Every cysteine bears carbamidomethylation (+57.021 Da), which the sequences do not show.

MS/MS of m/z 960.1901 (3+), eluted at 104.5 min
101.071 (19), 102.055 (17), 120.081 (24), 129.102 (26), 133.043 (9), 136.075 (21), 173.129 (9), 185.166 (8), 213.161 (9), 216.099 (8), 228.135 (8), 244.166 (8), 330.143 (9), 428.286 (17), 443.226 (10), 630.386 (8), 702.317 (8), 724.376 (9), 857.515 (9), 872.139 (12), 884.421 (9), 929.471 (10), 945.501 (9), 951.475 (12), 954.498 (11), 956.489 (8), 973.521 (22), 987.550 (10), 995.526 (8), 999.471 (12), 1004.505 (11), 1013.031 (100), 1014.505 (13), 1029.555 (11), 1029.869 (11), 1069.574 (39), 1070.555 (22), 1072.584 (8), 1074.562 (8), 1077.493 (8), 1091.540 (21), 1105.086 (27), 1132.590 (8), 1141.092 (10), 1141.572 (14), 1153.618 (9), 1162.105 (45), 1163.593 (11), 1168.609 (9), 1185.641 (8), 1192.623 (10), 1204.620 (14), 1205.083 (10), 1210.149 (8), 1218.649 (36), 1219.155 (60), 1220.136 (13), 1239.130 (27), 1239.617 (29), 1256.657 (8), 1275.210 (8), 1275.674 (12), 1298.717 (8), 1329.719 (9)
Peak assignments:
1192.623 y_10
1329.719 y_11 +H
1013.031 y_17++
1069.574 y_18++ +L
1105.086 y_19++ +A
1162.105 y_20++ +N
1218.649 y_21++ +L
1275.210 y_22++ +L
330.143 b_4
443.226 b_5 +L
1074.562 y_9-NH3
1004.505 y_17-NH3++
1153.618 y_20-NH3++
1210.149 y_21-NH3++
724.376 b_8-NH3
101.071 a_2
954.498 prec-NH3+++
102.055 imm. E
120.081 imm. F
1219.155 y_21++ 13C
Potential peptides:
1. GANSLLNALPEEVIQHTFNLKSQQAR (0.90)
Formula: C125H204N38O40
Calculated monoisotopic mass: 2877.5097 Da
Error: +13.5 ppm
Matched intensity: 47%
Cleavages seen: 8 of 25
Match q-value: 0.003
Peptide ends: one end was not made by the enzyme
Order not shown by the fragments: G1-S4, P10-Q15, T17-R26

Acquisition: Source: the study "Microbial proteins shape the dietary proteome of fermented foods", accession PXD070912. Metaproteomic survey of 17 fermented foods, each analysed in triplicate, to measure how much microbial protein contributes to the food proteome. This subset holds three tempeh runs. The sample: material: tempeh; extract: SDS lysate, S-Trap tryptic peptides. The protein sample was treated with trypsin for digestion. Tandem mass spectra were obtained on Orbitrap Exploris 480 by means of HCD fragmentation.